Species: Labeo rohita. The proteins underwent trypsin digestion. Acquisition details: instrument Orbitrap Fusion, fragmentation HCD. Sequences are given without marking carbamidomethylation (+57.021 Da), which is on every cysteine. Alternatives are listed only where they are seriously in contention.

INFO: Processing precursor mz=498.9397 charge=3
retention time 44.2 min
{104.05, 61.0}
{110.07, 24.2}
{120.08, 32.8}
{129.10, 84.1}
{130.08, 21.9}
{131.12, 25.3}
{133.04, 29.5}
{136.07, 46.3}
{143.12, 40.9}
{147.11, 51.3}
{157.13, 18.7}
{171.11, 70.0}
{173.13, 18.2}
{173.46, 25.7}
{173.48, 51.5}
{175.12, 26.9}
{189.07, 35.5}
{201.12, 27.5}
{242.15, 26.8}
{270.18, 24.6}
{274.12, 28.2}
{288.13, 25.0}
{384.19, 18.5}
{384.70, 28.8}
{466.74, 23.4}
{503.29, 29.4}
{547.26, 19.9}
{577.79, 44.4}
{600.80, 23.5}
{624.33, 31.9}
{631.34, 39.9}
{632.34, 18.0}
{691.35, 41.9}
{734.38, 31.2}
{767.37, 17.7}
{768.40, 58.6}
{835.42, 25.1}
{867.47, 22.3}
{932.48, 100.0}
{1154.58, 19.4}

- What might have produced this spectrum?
  LGAVDATVHQGLASR
Chance of being right: 99%
Alternative assignments: none close

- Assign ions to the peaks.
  {"immonium H": 110.07, "a2": 143.12, "b2": 171.11, "y1": 175.12, "b3": 242.15, "y7++": 384.70, "y5": 503.29, "y11++": 577.79, "y6": 631.34, "y14++": 691.35, "y7": 768.40, "y8": 867.47, "y11": 1154.58}

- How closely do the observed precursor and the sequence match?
  Calculated m/z 498.9390 implies an error of +1.5 ppm.

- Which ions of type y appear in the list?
  y1, y5, y6, y7, y8, y11 and y14.